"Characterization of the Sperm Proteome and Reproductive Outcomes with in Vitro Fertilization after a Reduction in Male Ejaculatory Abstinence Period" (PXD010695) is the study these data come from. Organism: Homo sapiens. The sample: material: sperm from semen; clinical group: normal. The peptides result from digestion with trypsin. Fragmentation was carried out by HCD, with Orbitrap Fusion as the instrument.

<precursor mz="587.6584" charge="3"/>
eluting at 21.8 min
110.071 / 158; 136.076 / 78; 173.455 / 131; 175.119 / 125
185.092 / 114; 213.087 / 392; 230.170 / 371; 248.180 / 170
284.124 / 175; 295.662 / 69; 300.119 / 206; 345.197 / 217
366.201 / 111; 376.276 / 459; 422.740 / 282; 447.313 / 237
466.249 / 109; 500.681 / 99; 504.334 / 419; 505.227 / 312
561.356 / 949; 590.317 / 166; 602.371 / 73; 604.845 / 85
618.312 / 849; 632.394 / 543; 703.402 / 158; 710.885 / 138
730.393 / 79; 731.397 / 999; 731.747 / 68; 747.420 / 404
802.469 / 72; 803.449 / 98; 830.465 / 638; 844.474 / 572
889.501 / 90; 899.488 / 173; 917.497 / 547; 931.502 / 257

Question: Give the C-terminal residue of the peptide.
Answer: Lysine, symbol K.

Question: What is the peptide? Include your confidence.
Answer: (tmt)-N(deam)C(cam)IIVSPDAGGAK(tmt) (confidence 0.99)

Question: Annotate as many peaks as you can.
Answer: int SP 185.092, int PD 213.087, whole tag 230.170, int PDA 284.124, int SPD 300.119, b1 345.197, y1 376.276, y7^2 422.740, y2 447.313, y3 504.334, b2 505.227, y4 561.356, a3 590.317, b3 618.312, y5 632.394, a4 703.402, y6-17 730.393, b4 731.397, y6 747.420, a5 802.469, b5 830.465, y7 844.474, a6 889.501, b6-18 899.488, b6 917.497, y8 931.502

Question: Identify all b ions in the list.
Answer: b1, b2, b3, b4, b5 and b6.

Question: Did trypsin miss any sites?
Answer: No.